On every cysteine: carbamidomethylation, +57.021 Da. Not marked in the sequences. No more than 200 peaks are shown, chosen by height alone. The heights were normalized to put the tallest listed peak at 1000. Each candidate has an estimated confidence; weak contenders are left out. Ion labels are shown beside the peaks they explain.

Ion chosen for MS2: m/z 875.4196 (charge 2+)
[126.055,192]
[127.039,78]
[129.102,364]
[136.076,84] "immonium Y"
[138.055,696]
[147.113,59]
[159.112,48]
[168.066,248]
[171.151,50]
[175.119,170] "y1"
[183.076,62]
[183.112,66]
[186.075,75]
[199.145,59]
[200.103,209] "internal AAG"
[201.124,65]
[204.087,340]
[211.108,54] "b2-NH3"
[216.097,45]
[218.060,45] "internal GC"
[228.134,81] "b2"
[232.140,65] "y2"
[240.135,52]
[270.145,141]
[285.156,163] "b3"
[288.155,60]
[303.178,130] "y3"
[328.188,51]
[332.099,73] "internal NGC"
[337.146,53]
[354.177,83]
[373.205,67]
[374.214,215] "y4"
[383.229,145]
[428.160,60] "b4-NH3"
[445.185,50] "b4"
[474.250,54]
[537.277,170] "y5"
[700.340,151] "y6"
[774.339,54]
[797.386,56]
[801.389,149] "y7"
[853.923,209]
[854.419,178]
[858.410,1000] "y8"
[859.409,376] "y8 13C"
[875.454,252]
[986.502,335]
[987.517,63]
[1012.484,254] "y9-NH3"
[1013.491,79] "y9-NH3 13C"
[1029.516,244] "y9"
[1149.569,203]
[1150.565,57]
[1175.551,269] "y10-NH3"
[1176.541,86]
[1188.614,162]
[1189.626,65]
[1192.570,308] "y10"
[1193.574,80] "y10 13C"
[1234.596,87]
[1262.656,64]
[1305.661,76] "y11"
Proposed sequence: LNGCLYK[+43.0058]GTYYAAGR
Reliability: fairly confident, 90%
Calculated mass: 1748.8304 Da | Intensity explained: 48% | Backbone bonds with an ion: 13 of 14 | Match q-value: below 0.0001 | Organism: Dreissena polymorpha | Neutral mass: 1748.825 Da

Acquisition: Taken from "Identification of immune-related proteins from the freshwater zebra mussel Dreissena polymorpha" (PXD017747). Sample from Dreissena polymorpha. The proteins underwent trypsin digestion. Instrument = Q Exactive HF.